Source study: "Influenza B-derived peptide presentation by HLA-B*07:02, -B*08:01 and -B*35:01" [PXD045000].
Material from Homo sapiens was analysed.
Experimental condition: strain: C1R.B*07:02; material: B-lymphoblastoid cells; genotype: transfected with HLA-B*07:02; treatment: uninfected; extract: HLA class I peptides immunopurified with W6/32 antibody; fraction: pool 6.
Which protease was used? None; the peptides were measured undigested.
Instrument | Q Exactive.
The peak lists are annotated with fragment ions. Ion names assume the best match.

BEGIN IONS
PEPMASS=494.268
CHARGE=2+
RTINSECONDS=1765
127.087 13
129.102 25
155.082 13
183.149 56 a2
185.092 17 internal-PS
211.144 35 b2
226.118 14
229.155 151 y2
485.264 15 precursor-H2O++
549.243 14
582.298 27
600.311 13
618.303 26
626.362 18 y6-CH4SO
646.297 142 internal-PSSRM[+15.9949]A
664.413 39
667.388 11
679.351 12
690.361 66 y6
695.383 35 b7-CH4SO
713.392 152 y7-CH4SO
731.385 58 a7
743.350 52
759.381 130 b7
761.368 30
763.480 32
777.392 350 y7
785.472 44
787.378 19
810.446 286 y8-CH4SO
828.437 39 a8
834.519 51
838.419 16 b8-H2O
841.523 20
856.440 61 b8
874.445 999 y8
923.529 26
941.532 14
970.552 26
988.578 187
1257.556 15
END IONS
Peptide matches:
- LPSSRM[+15.9949]APL: 99%
Modified residues: oxidation on M6 | Formula: C42H74N12O13S | Monoisotopic mass: 986.5219 Da | Intensity explained: 78% | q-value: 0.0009 | Protein match: Nucleotide exchange factor SIL1 (SIL1, Q9H173) | Protein positions: 6-14 | Taxon: Homo sapiens | Precursor neutral mass: 986.521 Da
Probably mixed in: GPAVKRITF (2+), giving b2 (155.08), b3 (226.12), y5 (664.41), y6 (763.48), y7 (834.52)